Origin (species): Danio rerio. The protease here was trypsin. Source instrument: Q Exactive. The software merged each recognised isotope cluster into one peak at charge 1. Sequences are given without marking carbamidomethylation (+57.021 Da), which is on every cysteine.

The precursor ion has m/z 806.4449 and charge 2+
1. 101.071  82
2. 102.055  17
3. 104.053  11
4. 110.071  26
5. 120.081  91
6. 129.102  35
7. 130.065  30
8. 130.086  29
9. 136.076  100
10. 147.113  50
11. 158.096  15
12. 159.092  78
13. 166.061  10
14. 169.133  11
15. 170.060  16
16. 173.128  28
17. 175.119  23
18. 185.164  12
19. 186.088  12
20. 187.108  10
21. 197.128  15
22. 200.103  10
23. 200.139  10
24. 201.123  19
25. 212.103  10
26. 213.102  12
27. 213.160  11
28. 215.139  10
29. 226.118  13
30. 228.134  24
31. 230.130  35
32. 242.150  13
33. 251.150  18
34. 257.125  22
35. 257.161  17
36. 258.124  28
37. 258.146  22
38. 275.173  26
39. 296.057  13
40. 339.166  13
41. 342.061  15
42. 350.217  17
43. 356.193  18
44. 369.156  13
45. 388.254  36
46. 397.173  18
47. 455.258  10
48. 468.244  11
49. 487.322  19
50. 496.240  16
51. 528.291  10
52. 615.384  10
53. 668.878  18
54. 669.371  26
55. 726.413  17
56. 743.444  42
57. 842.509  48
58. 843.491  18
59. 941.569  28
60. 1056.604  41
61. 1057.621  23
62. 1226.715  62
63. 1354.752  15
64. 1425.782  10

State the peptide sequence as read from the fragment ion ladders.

The precursor has m/z 806.4449 and charge 2+, which gives a neutral mass of 1610.875 Da.

y-ion series, C-terminus onward, starting at 19.018 (water plus a proton):
y1 147.113: +128.095 = K
y2 275.173: +128.060 = Q
y3 388.254: +113.081 = L/I
y4 487.322: +99.068 = V
y5 615.384: +128.062 = Q
y6 743.444: +128.060 = Q
y7 842.509: +99.065 = V
y8 941.569: +99.060 = V
y9 1056.604: +115.035 = D
y11 1226.715: +170.111 = a gap that may be A + V, or G + L/I (this step gives no order)
End of the y ladder to MH+: 385.17 = residues not identified by this step

Combined: <385.17><170.111>DVVQQVLQK. These steps give only the mass of each gap. L = Leu or Ile.

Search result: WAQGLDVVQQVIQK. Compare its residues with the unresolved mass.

WAQ accounts for the 385.17 gap (calc. 385.175).
GL accounts for the 170.111 gap (calc. 170.106).
Peptide mass: 1610.878 Da (calculated).

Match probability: 0.99
Marked peaks: 147.113 y1, 275.173 y2, 388.254 y3, 487.322 y4, 615.384 y5, 743.444 y6, 842.509 y7, 941.569 y8, 1056.604 y9, 1226.715 y11, 1354.752 y12, 1425.782 y13, 258.124 b2, 129.102 y1-H2O, 130.086 y1-NH3, 257.161 y2-H2O, 258.146 y2-NH3, 726.413 y6-NH3, 668.878 y12-H2O 2+, 669.371 y12-NH3 2+, 369.156 b3-NH3, 230.130 a2, 185.164 internal VI-CO, 186.088 internal QG, 200.103 internal AQ, 200.139 internal VQ-CO, 213.160 internal VI, 228.134 internal VQ, 242.150 internal IQ, 257.125 internal QQ, 356.193 internal VQQ, 455.258 internal VVQQ, 101.071 immonium Q, 159.092 immonium W